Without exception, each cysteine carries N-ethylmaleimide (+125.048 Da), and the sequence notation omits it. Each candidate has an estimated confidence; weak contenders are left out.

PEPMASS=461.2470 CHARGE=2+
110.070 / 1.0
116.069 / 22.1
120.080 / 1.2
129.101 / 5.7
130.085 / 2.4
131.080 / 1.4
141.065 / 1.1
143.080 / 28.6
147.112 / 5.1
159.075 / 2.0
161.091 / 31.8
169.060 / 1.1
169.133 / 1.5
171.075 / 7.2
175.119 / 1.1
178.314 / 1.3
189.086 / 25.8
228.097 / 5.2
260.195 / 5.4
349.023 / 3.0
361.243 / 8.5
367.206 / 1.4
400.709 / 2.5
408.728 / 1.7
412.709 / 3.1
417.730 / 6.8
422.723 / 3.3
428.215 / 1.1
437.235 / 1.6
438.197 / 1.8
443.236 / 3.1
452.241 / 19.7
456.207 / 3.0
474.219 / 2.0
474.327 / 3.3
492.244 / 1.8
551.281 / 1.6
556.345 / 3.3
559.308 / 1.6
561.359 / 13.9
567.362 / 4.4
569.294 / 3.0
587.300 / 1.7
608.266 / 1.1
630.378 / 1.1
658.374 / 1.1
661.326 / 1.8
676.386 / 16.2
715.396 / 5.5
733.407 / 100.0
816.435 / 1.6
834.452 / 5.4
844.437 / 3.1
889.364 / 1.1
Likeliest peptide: STGN[+0.9840]SLTLK
Estimated confidence: 0.99
Close rivals: nothing close
Theoretical neutral mass: 920.4815 Da | Matched intensity: 72% | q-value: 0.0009 | Observed mass: 920.479 Da | Order not shown by the fragments: none
Fragment matches: y1-H2O at 129.101; y1-NH3 at 130.085; internal TG-CO at 131.080; internal TG-H2O at 141.065; y1 at 147.112; internal TG at 159.075; a2 at 161.091; b2-H2O at 171.075; b2 at 189.086; b3-H2O at 228.097; y2 at 260.195; y3 at 361.243; y7++ at 367.206; y8-H2O++ at 408.728; y8++ at 417.730; prec-H2O++ at 452.241; y4 at 474.327; y5 at 561.359; y6-H2O at 658.374; y6 at 676.386; y7-H2O at 715.396; y7 at 733.407; y8-H2O at 816.435; y8 at 834.452

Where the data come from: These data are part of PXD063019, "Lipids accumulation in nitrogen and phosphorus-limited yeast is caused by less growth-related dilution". Species listed for the study: Yarrowia lipolytica and Rhodotorula toruloides. The digest was prepared with trypsin. Fragmentation = HCD.